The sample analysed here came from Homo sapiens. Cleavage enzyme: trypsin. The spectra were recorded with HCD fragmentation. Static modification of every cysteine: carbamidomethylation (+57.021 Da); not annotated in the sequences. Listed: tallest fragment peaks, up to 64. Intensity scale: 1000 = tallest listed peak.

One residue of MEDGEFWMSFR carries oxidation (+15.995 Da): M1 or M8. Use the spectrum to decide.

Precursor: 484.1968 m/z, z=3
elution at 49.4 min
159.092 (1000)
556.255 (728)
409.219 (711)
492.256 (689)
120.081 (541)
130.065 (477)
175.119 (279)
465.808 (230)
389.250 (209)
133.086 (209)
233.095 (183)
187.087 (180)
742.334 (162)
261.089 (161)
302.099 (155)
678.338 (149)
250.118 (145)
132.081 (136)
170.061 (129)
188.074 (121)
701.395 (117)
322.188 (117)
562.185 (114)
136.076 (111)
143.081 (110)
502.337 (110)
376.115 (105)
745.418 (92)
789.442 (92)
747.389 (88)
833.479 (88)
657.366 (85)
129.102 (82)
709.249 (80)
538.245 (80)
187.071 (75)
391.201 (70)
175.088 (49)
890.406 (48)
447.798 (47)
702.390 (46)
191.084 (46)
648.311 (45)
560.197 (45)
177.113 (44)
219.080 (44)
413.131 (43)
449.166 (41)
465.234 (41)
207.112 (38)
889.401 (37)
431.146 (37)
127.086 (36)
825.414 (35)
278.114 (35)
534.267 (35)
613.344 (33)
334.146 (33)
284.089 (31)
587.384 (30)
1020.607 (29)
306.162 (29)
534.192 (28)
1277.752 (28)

It is on M8, making the peptide MEDGEFWM[Oxidation]SFR. M8 accounts for b2 at 261.089, y4 at 556.255 and y5 at 742.334, which M1 cannot do.

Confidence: very strong, 99%
Assignments:
120.081 immonium F
159.092 immonium W
175.119 y1
187.071 internal-GE
233.095 a2
261.089 b2
284.089 internal-EDG-H2O
302.099 internal-EDG
322.188 y2
376.115 b3
409.219 y3
449.166 internal-DGEF
492.256 y4-CH4SO
538.245 y4-H2O
556.255 y4
562.185 b5
678.338 y5-CH4SO
709.249 b6
742.334 y5
889.401 y6